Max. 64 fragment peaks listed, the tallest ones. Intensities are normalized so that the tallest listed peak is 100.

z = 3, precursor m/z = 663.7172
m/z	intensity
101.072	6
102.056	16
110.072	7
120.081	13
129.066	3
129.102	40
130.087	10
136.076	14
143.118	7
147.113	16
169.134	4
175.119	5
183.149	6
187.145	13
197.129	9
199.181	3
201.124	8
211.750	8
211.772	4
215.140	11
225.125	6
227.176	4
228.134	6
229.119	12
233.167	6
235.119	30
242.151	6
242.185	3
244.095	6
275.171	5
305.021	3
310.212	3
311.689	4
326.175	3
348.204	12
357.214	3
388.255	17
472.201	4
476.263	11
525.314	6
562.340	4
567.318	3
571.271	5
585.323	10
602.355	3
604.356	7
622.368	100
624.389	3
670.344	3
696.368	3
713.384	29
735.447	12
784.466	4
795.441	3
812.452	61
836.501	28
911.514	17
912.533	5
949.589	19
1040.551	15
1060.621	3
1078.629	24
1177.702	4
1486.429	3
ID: KLDLDQVVELTLPHLQK (0.99)
Theoretical neutral mass: 1988.1306 Da; Precursor error: -0.4 ppm; Bonds covered: 14 of 16; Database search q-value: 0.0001
What each peak is: 101.072 is Q immonium, 102.056 is E immonium, 110.072 is H immonium, 129.102 is y1-H2O, 130.087 is y1-NH3, 147.113 is y1, 187.145 is internal LT-CO, 197.129 is internal LT-H2O, 201.124 is internal LD-CO, 215.140 is internal LT, 228.134 is internal QV, 229.119 is internal LD, 235.119 is internal PH, 242.151 is internal LQ, 242.185 is b2, 244.095 is internal DQ, 275.171 is y2, 311.689 is y5(2+), 348.204 is internal LPH, 357.214 is b3, 388.255 is y3, 472.201 is internal DLDQ, 476.263 is internal PHLQ, 525.314 is y4, 567.318 is b5-H2O, 585.323 is b5, 622.368 is y5, 713.384 is b6, 735.447 is y6, 812.452 is b7, 836.501 is y7, 911.514 is b8, 949.589 is y8, 1040.551 is b9, 1060.621 is y9-H2O, 1078.629 is y9, 1177.702 is y10

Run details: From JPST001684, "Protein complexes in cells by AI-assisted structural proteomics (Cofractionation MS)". This one is from Bacillus subtilis subsp. subtilis str. 168. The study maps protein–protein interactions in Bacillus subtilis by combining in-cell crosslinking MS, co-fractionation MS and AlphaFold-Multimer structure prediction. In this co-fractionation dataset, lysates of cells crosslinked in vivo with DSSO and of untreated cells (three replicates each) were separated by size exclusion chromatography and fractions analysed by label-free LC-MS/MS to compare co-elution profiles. Sample conditions: strain: 168. Digestion protease: trypsin. Instrument | Q Exactive.